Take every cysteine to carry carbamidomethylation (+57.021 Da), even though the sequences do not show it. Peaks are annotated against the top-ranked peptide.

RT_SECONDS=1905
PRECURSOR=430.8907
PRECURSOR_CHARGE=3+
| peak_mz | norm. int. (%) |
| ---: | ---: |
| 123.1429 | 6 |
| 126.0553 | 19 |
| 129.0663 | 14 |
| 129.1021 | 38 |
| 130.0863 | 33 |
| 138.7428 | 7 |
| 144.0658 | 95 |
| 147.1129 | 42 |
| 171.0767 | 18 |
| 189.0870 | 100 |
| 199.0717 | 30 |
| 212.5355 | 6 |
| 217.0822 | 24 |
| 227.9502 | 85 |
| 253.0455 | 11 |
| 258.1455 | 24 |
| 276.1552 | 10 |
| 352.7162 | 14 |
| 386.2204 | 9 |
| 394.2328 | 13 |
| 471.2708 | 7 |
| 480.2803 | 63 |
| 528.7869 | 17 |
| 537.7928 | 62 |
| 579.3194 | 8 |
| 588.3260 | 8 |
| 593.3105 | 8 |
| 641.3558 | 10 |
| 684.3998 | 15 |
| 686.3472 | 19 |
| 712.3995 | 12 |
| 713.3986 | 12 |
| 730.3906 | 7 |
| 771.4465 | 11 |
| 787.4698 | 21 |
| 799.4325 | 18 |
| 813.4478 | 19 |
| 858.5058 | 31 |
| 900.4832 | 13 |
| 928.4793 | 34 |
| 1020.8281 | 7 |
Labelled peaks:
  147.1129 y1 +K
  276.1552 y2 +E
  787.4698 y6
  394.2328 y6++
  858.5058 y7 +A
  480.2803 y8++ +T
  537.7928 y9++ +D
  217.0822 b2 +DT
  129.1021 y1-H2O
  130.0863 y1-NH3
  258.1455 y2-H2O
  471.2708 y8-H2O++
  528.7869 y9-H2O++
  579.3194 y10-H2O++
  199.0717 b2-H2O
  189.0870 a2
Rank 1: DTDTALRELEK
Estimated probability: 99%
Other candidates: n/a
Molecular formula: C53H91N15O22
Precursor error: +3.1 ppm
Share of listed intensity explained: 52%
Cleavages seen: 6 of 10
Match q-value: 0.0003

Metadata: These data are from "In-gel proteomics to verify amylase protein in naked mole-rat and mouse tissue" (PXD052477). Organisms in this study: Mus musculus and Heterocephalus glaber. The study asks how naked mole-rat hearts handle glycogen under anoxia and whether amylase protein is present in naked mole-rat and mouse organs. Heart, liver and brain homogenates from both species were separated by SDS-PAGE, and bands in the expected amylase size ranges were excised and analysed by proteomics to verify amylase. Tissue homogenized in RIPA, SDS-PAGE, gel bands (22-65 kDa) excised, reduced, alkylated, trypsin digested, StageTip cleanup; nanoLC C18 on Orbitrap Exploris 480 with FAIMS (-40/-60 V), DDA top 12. Conditions of this sample: extract: in-gel tryptic digest. The proteins underwent trypsin digestion. The measurements used Orbitrap Exploris 480 as the mass spectrometer and HCD for fragmentation.